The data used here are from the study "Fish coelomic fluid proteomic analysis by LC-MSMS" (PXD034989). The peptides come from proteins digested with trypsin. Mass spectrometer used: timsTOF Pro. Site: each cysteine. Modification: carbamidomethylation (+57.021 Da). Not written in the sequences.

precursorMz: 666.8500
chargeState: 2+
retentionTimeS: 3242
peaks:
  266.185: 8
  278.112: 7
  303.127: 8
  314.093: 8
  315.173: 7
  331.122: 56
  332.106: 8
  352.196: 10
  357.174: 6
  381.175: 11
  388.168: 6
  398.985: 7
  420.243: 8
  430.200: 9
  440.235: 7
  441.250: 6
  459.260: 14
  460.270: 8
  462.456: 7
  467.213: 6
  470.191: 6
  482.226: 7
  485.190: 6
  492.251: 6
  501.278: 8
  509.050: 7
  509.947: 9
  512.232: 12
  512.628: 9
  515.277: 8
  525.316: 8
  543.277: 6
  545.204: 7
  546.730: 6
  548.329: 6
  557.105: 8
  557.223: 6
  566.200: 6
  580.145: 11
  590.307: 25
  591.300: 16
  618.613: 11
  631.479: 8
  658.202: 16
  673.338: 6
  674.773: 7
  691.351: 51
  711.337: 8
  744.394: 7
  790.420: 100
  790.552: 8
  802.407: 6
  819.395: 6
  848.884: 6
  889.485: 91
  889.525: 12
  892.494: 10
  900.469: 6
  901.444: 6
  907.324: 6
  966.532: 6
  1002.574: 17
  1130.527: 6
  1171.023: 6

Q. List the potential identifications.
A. SNEIVVTMGNIR, probability 0.99

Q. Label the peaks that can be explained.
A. 790.42 y7 | 889.49 y8 | 331.12 b3 | 691.35 y6 | 590.31 y5 | 1002.57 y9 | 459.26 y4 | 314.09 b3-NH3 | 303.13 a3 | 515.28 a5 | 673.34 y6-H2O | 357.17 int(NEI) | 543.28 b5

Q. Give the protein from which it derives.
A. Inter-alpha-trypsin inhibitor heavy chain H3 (LOC113055484, A0A6P6L296, Carassius auratus), residues 752 to 763.

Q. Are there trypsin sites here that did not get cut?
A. There are none.

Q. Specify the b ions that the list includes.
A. b3 and b5.